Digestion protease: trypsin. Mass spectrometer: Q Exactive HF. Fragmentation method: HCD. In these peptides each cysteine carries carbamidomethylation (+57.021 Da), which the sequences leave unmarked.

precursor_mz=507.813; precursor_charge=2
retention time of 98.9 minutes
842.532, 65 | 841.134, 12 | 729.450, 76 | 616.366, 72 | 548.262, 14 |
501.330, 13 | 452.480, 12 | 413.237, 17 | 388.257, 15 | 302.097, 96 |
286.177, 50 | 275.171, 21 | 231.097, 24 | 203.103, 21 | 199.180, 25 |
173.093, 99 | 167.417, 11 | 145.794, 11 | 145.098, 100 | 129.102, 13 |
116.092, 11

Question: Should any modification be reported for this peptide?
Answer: Modifications to report: none.

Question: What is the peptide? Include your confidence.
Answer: TALIDILAGK
Reliability: 99%

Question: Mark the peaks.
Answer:
129.102  y1-H2O
145.098  a2
173.093  b2
275.171  y3
286.177  b3
388.257  y4
413.237  int. ALID
501.330  y5
616.366  y6
729.450  y7
842.532  y8

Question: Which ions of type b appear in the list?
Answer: b2 and b3.